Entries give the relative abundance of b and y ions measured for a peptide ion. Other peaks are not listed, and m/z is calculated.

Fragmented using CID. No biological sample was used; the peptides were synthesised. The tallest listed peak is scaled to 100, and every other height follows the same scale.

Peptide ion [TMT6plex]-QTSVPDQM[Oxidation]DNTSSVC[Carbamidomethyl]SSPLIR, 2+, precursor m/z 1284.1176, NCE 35
[459.276, 8] [b2] [498.340, 8] [y4] [546.308, 42] [b3] [585.372, 17] [y5] [645.377, 100] [b4]
[672.404, 8] [y6] [832.435, 25] [y7] [855.893, 42] [y15++] [857.457, 100] [b6] [985.515, 8] [b7]
[1018.535, 8] [y9] [1105.567, 8] [y10] [1206.615, 17] [y11] [1247.578, 42] [b9] [1320.658, 100] [y12]
[1435.685, 8] [y13] [1710.779, 50] [y15] [1922.858, 92] [y17]

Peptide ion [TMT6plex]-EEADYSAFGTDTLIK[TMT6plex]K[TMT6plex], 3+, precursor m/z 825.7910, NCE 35
[359.213, 7] [b1] [367.270, 4] [y2++] [376.276, 27] [y1] [423.812, 6] [y3++] [480.355, 6] [y4++]
[488.255, 14] [b2] [530.878, 93] [y5++] [559.292, 7] [b3] [588.392, 5] [y6++] [638.916, 7] [y7++]
[667.426, 16] [y8++] [674.319, 58] [b4] [733.534, 30] [y2] [740.961, 15] [y9++] [776.479, 100] [y10++]
[837.383, 11] [b5] [846.618, 19] [y3] [901.527, 63] [y12++] [924.415, 16] [b6] [959.040, 8] [y13++]
[959.702, 14] [y4] [994.559, 18] [y14++] [995.452, 27] [b7] [1050.549, 26] [b15++] [1059.080, 6] [y15++]
[1060.749, 15] [y5] [1142.520, 13] [b8] [1175.776, 8] [y6] [1199.542, 4] [b9] [1276.824, 6] [y7]
[1300.589, 2] [b10] [1333.846, 6] [y8] [1415.616, 23] [b11] [1480.914, 2] [y9] [1516.664, 2] [b12]
[1629.748, 2] [b13] [1742.832, 2] [b14]

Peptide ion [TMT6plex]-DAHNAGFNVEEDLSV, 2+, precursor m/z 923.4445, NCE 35
[345.197, 4] [b1] [416.234, 1] [b2] [471.735, 2] [b7++] [528.757, 8] [b8++] [553.293, 5] [b3]
[578.291, 11] [b9++] [642.812, 13] [b10++] [667.336, 5] [b4] [691.314, 2] [y6] [707.333, 13] [b11++]
[738.373, 8] [b5] [751.350, 1] [y14++] [764.847, 100] [b12++] [790.383, 2] [y7] [795.395, 4] [b6]
[821.389, 37] [b13++] [864.905, 18] [b14++] [904.426, 2] [y8] [942.463, 7] [b7] [1056.506, 5] [b8]
[1155.574, 11] [b9] [1284.617, 4] [b10] [1293.596, 1] [y12] [1413.660, 1] [b11] [1501.692, 2] [y14]

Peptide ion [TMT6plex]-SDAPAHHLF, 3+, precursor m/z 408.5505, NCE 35
[166.086, 16] [y1] [208.618, 1] [y3++] [277.148, 6] [y4++] [279.170, 8] [y2] [312.666, 4] [y5++]
[317.202, 4] [b1] [361.193, 29] [y6++] [396.711, 100] [y7++] [416.229, 3] [y3] [432.229, 55] [b2]
[473.241, 47] [b7++] [503.266, 30] [b3] [529.783, 44] [b8++] [553.288, 8] [y4] [624.325, 8] [y5]
[671.356, 2] [b5] [721.378, 3] [y6] [808.415, 5] [b6]

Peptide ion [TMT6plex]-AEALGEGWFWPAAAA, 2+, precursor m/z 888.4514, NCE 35
[301.207, 4] [b1] [400.219, 33] [y5] [430.250, 3] [b2] [501.287, 3] [b3] [586.298, 28] [y6]
[614.371, 9] [b4] [733.367, 15] [y7] [800.435, 13] [b6] [857.457, 27] [b7] [919.446, 5] [y8]
[976.468, 5] [y9] [1043.536, 19] [b8] [1162.532, 4] [y11] [1190.604, 43] [b9] [1376.684, 100] [b10]
[1544.774, 3] [b12]

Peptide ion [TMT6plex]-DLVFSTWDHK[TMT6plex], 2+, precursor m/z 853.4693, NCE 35
[345.197, 20] [b1] [376.276, 19] [y1] [458.281, 24] [b2] [513.335, 100] [y2] [557.350, 28] [b3]
[575.298, 2] [y7++] [624.832, 1] [y8++] [628.362, 8] [y3] [681.374, 4] [y9++] [704.418, 20] [b4]
[791.450, 12] [b5] [814.441, 13] [y4] [892.498, 6] [b6] [915.489, 11] [y5] [1002.521, 17] [y6]
[1078.577, 5] [b7] [1149.589, 29] [y7] [1193.604, 92] [b8] [1248.657, 9] [y8] [1330.663, 7] [b9]
[1361.741, 8] [y9]

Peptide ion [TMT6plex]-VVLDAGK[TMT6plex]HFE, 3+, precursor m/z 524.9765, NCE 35
[295.129, 4] [y2] [329.239, 1] [b1] [395.226, 2] [y4++] [423.737, 2] [y5++] [428.307, 2] [b2]
[432.188, 4] [y3] [459.256, 100] [y6++] [541.391, 1] [b3] [571.371, 25] [b7++] [622.845, 3] [y9++]
[639.900, 9] [b8++] [656.418, 51] [b4] [727.455, 1] [b5]

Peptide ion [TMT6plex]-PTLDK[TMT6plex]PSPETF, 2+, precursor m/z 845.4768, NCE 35
[428.271, 5] [b2] [493.229, 6] [y4] [507.323, 14] [b5++] [541.355, 6] [b3] [555.850, 2] [b6++]
[580.261, 3] [y5] [599.366, 20] [b7++] [631.845, 1] [y9++] [647.892, 4] [b8++] [656.382, 100] [b4]
[677.314, 7] [y6] [682.369, 1] [y10++] [712.414, 56] [b9++] [762.937, 38] [b10++] [1013.640, 18] [b5]
[1034.572, 76] [y7] [1149.599, 7] [y8] [1197.724, 7] [b7] [1262.683, 3] [y9] [1363.731, 2] [y10]

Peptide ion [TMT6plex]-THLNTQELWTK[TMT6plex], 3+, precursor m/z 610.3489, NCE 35
[331.218, 1] [b1] [332.205, 2] [y3++] [348.206, 4] [b4++] [376.276, 31] [y1] [398.729, 4] [b5++]
[462.759, 18] [b6++] [468.277, 4] [b2] [477.323, 69] [y2] [517.298, 3] [y6++] [527.280, 93] [b7++]
[567.821, 3] [y7++] [581.361, 5] [b3] [583.822, 100] [b8++] [624.843, 2] [y8++] [663.403, 75] [y3]
[676.862, 51] [b9++] [681.385, 3] [y9++] [695.404, 6] [b4] [727.385, 27] [b10++] [776.487, 13] [y4]
[796.451, 2] [b5] [905.529, 7] [y5] [924.510, 2] [b6] [1053.553, 3] [b7] [1166.637, 3] [b8]

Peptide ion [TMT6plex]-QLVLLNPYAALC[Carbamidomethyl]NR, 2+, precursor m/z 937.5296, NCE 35
[358.229, 33] [b1] [449.193, 6] [y3] [471.313, 42] [b2] [562.277, 8] [y4] [570.381, 69] [b3]
[633.314, 11] [y5] [683.465, 61] [b4] [704.351, 14] [y6] [758.919, 3] [y13++] [796.549, 58] [b5]
[867.414, 6] [y7] [910.592, 100] [b6] [964.467, 78] [y8] [1078.510, 75] [y9] [1170.708, 8] [b8]
[1191.594, 50] [y10] [1241.745, 8] [b9] [1304.678, 67] [y11] [1312.783, 8] [b10] [1403.746, 36] [y12]
[1425.867, 6] [b11] [1516.830, 31] [y13] [1699.940, 8] [b13]

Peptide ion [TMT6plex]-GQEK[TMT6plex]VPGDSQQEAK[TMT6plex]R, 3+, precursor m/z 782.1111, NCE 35
[287.192, 1] [b1] [302.211, 4] [y3++] [415.250, 2] [b2] [430.761, 1] [y5++] [451.279, 6] [b4++]
[494.790, 2] [y6++] [500.813, 11] [b5++] [538.307, 100] [y7++] [544.293, 7] [b3] [549.340, 2] [b6++]
[595.820, 2] [y8++] [603.414, 4] [y3] [624.331, 2] [y9++] [635.364, 41] [b8++] [672.857, 23] [y10++]
[678.880, 2] [b9++] [722.391, 6] [y11++] [732.457, 8] [y4] [742.909, 6] [b10++] [860.515, 1] [y5]
[871.460, 7] [b12++] [901.020, 5] [y12++] [901.551, 9] [b4] [906.978, 1] [b13++] [965.542, 2] [y13++]
[1000.619, 12] [b5] [1075.606, 14] [y7] [1085.607, 10] [b14++] [1190.633, 1] [y8] [1269.720, 30] [b8]
[1344.707, 8] [y10]

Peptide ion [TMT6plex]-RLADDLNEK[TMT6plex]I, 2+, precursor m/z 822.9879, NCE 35
[386.271, 7] [b1] [400.727, 1] [b5++] [457.269, 6] [b6++] [489.360, 20] [y2] [499.355, 2] [b2]
[514.290, 2] [b7++] [538.295, 1] [y7++] [570.393, 5] [b3] [578.812, 2] [b8++] [618.402, 5] [y3]
[685.419, 95] [b4] [732.445, 11] [y4] [757.441, 46] [b9++] [800.446, 100] [b5] [845.529, 69] [y5]
[913.530, 1] [b6] [960.556, 81] [y6] [1027.573, 3] [b7] [1075.583, 3] [y7] [1146.620, 4] [y8]
[1156.616, 16] [b8] [1259.704, 10] [y9]

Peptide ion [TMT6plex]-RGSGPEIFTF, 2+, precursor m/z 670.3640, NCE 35
[267.134, 10] [y2] [342.703, 4] [b5++] [386.271, 4] [b1] [407.224, 85] [b6++] [414.202, 2] [y3]
[443.293, 1] [b2] [463.766, 52] [b7++] [530.325, 2] [b3] [537.301, 100] [b8++] [587.825, 87] [b9++]
[656.329, 1] [y5] [684.399, 1] [b5] [753.382, 3] [y6] [813.442, 27] [b6] [926.526, 35] [b7]
[954.457, 1] [y9] [1073.594, 24] [b8] [1174.642, 2] [b9]